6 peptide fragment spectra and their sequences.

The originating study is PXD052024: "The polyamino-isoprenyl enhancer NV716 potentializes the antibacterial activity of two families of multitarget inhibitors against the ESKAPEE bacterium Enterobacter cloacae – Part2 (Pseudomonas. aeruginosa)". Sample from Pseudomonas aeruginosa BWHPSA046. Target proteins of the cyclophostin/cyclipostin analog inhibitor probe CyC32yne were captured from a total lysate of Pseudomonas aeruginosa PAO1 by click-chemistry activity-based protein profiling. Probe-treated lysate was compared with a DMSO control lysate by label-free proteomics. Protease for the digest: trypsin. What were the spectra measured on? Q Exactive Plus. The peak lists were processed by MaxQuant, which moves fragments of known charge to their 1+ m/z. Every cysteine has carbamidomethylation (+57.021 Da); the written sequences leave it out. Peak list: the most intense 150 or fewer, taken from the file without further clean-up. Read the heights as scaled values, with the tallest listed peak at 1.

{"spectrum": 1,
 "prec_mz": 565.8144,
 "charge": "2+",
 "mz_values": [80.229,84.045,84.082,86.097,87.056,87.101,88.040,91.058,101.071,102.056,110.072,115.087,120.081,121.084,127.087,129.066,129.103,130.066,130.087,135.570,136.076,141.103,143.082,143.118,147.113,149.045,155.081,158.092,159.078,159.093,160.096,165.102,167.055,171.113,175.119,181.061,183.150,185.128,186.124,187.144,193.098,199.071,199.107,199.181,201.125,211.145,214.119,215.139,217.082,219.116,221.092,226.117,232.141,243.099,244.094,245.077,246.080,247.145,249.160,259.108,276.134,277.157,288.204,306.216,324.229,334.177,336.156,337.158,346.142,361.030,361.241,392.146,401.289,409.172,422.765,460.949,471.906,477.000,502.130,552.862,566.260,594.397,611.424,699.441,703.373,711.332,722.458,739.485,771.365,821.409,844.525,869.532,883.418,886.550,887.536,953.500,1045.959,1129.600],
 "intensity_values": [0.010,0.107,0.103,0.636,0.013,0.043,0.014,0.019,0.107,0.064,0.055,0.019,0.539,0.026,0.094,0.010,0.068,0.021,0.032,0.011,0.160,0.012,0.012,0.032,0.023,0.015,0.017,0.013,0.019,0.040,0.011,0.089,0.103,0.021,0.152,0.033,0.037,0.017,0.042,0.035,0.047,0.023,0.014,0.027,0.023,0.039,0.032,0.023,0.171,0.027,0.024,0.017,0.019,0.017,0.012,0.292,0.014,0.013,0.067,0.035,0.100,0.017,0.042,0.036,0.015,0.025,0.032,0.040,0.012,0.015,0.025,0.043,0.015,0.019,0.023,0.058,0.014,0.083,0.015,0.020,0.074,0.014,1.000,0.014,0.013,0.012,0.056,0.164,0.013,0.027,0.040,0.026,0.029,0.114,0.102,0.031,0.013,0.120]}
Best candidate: DEFQPLLLR
ID confidence: very strong
Molecular formula: C52H83N13O15; Bond coverage: 6 of 8; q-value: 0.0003; Observed mass: 1129.614 Da; Order not fixed by the main ion series: D1-E2, P5-L6
Peak annotations:
175.119	y1
288.204	y2
401.289	y3
611.424	y5
306.216	y5++
739.485	y6
886.550	y7
245.077	b2
392.146	b3
158.092	y1-NH3
594.397	y5-NH3
722.458	y6-NH3
869.532	y7-NH3
88.040	a1
217.082	a2
183.150	int PL-CO
211.145	int PL
226.117	int QP
276.134	int FQ
324.229	int PLL
84.045	Imm-E-H2O
86.097	Imm-L/I
101.071	Imm-Q
102.056	Imm-E
120.081	Imm-F
87.101	Imm-L/I isotope
121.084	Imm-F isotope
246.080	b2 isotope

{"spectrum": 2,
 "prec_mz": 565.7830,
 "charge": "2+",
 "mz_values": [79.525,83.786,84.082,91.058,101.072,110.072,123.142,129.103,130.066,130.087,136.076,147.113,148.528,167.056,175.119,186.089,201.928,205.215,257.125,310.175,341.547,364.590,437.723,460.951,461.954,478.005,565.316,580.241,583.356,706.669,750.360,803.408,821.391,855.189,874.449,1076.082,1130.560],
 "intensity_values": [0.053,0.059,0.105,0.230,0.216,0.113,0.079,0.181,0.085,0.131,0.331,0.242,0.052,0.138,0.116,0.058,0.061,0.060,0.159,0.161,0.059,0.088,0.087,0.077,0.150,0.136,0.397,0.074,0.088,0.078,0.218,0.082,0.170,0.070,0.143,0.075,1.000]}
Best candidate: AGQAHDAVAYK
ID confidence: very strong
Molecular formula: C49H75N15O16; Bond coverage: 6 of 10; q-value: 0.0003; Observed mass: 1129.551 Da; Order not fixed by the main ion series: A1-Q3, H5-D6, A7-V8
Peak annotations:
147.113	y1
310.175	y2
803.408	y7
874.449	y8
437.723	y8++
257.125	b3
580.241	b6
750.360	b8
821.391	b9
129.103	y1-H2O
130.087	y1-NH3
101.072	a2
1130.560	p
186.089	int GQ
84.082	Imm-K-NH3
110.072	Imm-H
136.076	Imm-Y

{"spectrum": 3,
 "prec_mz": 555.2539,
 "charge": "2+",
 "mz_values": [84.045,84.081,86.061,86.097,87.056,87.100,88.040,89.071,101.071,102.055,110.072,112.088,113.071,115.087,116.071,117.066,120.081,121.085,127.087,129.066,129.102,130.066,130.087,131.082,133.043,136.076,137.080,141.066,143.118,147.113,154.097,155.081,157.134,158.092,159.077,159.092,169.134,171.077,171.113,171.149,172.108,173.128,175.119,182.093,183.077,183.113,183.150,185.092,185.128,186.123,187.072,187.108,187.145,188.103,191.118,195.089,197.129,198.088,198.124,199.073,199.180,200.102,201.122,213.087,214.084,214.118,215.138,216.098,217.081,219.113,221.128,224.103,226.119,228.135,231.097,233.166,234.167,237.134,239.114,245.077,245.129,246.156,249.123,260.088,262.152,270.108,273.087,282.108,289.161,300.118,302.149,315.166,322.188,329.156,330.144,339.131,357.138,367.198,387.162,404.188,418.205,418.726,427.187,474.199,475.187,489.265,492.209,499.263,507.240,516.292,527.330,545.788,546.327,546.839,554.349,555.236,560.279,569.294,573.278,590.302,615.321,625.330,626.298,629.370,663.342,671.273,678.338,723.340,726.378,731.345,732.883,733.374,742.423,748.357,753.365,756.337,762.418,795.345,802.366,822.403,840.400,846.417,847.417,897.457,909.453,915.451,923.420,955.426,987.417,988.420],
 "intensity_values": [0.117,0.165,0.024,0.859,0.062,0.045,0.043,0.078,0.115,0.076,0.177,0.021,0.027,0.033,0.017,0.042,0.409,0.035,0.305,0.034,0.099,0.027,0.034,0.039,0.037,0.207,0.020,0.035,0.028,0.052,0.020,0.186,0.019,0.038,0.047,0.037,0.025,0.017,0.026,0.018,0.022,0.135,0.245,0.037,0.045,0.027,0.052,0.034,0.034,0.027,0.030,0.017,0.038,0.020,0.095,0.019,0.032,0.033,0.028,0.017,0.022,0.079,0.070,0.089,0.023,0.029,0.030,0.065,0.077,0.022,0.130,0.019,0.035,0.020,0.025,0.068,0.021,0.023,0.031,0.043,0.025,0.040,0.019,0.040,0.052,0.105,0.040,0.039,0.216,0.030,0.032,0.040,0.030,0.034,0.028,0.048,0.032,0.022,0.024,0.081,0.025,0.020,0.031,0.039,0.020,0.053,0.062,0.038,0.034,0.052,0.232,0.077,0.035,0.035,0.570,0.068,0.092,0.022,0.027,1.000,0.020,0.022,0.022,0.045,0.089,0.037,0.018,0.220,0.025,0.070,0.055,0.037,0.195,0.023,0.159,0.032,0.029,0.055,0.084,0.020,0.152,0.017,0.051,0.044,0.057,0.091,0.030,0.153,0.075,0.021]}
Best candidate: GPDSYPFNGR
ID confidence: very strong
Molecular formula: C49H68N14O16; Bond coverage: 5 of 9; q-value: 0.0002; Observed mass: 1108.493 Da; Order not fixed by the main ion series: G1-P2, P6-G9
Peak annotations:
175.119	y1
590.302	y5
753.365	y6
840.400	y7
955.426	y8
155.081	b2
270.108	b3
357.138	b4
158.092	y1-NH3
329.156	y3-NH3
573.278	y5-NH3
339.131	b4-H2O
127.087	a2
282.108	int PDS-H2O
300.118	int PDS
87.056	Imm-N
88.040	Imm-D
112.088	Imm-R-NH3
120.081	Imm-F
136.076	Imm-Y
121.085	Imm-F isotope
137.080	Imm-Y isotope

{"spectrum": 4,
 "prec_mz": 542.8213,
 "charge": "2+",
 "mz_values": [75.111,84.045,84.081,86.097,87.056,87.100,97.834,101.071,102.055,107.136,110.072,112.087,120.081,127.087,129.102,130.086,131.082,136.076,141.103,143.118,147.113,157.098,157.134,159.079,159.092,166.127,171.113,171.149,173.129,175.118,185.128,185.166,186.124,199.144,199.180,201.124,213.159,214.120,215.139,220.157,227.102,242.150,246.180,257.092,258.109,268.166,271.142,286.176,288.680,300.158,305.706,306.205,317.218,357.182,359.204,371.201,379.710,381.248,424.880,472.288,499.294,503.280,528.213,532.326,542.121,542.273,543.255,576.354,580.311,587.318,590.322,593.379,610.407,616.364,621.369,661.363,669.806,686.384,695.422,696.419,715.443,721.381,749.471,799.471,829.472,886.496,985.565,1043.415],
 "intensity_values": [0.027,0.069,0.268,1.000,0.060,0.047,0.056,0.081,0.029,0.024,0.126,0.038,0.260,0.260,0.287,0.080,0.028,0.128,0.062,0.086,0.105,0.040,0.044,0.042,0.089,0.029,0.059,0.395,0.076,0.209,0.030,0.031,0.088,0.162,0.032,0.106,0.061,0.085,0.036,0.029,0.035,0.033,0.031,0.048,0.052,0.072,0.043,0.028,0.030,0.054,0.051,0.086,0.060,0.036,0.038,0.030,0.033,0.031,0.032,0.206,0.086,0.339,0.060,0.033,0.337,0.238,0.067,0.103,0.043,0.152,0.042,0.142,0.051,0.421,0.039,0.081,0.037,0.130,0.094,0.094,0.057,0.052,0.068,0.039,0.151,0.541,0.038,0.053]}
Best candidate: VVSLVDLPSR
ID confidence: very strong
Molecular formula: C48H85N13O15; Bond coverage: 8 of 9; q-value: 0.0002; Observed mass: 1083.628 Da; Order not fixed by the main ion series: P8-S9
Peak annotations:
175.118	y1
359.204	y3
472.288	y4
587.318	y5
686.384	y6
799.471	y7
886.496	y8
985.565	y9
199.144	b2
286.176	b3
268.166	b3-H2O
381.248	b4-H2O
171.149	a2
86.097	Imm-L/I
112.087	Imm-R-NH3
87.100	Imm-L/I isotope

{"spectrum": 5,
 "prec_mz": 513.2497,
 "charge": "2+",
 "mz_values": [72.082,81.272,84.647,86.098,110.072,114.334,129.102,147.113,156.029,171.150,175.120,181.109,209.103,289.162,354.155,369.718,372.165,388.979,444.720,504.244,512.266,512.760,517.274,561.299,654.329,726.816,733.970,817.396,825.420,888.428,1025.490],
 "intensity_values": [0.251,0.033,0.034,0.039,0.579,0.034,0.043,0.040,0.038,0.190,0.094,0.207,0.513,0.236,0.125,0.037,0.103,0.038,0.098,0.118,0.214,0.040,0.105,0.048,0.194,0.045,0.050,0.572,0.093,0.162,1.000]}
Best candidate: HAYHLDGGR
ID confidence: very strong
Molecular formula: C44H64N16O13; Bond coverage: 6 of 8; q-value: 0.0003; Observed mass: 1024.485 Da; Order not fixed by the main ion series: L5-D6
Peak annotations:
175.120	y1
289.162	y3
517.274	y5
654.329	y6
817.396	y7
888.428	y8
444.720	y8++
209.103	b2
372.165	b3
354.155	b3-H2O
181.109	a2
504.244	p-H2O++
1025.490	p
86.098	Imm-L/I
110.072	Imm-H

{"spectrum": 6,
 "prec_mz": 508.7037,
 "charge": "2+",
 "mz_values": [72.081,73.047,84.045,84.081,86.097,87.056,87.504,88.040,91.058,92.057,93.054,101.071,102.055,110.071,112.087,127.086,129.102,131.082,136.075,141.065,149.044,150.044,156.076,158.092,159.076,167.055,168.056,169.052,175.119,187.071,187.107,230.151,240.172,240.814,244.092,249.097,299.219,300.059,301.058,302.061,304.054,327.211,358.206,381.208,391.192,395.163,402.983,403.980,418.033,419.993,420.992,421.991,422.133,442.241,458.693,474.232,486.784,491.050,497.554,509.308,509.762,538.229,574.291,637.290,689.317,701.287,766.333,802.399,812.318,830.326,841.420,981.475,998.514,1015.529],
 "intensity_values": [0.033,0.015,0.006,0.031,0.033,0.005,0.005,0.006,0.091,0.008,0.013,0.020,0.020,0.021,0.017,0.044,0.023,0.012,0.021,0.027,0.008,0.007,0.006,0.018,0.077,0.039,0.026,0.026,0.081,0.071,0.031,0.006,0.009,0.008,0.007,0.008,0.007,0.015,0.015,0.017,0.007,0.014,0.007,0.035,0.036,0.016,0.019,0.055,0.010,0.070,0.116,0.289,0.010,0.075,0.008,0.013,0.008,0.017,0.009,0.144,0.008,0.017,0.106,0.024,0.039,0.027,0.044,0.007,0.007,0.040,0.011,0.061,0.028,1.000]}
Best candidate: GEEYM[+15.9949]SER
ID confidence: strong
Molecular formula: C40H61N11O18S; Bond coverage: 5 of 7; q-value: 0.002; Observed mass: 1015.393 Da; Order not fixed by the main ion series: G1-E2, S6-E7
Peak annotations:
175.119	y1
391.192	y3
538.229	y4
701.287	y5
830.326	y6
187.071	b2
158.092	y1-NH3
474.232	y4-CH4SO
637.290	y5-CH4SO
766.333	y6-CH4SO
812.318	y6-H2O
159.076	a2
84.045	Imm-E-H2O
102.055	Imm-E
112.087	Imm-R-NH3
136.075	Imm-Y